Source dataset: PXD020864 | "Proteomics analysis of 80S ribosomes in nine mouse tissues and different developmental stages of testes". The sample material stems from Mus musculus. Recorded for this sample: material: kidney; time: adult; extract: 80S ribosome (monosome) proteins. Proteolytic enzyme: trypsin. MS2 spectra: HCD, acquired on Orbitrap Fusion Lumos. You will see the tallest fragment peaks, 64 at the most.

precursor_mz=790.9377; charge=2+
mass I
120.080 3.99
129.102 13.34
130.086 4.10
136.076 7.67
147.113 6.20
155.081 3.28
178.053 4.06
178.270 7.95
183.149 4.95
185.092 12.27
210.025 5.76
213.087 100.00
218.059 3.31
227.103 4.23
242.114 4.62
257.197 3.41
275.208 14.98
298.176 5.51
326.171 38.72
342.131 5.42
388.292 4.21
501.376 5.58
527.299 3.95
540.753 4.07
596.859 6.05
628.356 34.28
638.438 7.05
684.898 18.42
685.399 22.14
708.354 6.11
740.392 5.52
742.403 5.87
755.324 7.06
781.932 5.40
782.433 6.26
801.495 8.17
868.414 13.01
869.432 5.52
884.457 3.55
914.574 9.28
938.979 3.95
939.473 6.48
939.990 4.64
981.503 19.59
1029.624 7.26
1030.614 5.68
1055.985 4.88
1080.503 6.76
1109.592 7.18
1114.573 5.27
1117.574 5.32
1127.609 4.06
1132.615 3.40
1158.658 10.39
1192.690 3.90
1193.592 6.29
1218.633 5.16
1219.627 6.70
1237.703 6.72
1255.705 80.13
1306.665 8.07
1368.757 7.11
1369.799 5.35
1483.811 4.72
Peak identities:
mz,ion
147.113,y1+
275.208,y2+
388.292,y3+
501.376,y4+
638.438,y5+
801.495,y6+
914.574,y7+
1158.658,y9+
1255.705,y10+
628.356,y10++
684.898,y11++
1483.811,y12+
742.403,y12++
213.087,b2+
326.171,b3+
1080.503,b9+
540.753,b9++
1193.592,b10+
1306.665,b11+
129.102,y1-H2O+
130.086,y1-NH3+
257.197,y2-H2O+
1237.703,y10-H2O+
185.092,a2+
298.176,a3+
781.932,prec-H2O++
782.433,prec-NH3++
227.103,int(PE)
342.131,int(PED)
527.299,int(LYHL)
136.076,Imm-Y
685.399,y11++ 13C
Peptide call: PDLPEDLYHLIKK
Reliability: near certain
Elemental formula: C74H117N17O21
Theoretical neutral mass: 1579.8610 Da
Cleavages seen: 11 of 12
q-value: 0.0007
Source protein: Small ribosomal subunit protein uS15 (Rps13, P62301)
Species: Mus musculus
Observed mass: 1579.861 Da
Peptide ends: one end was not made by the enzyme
Stretches of unproven order: E5-D6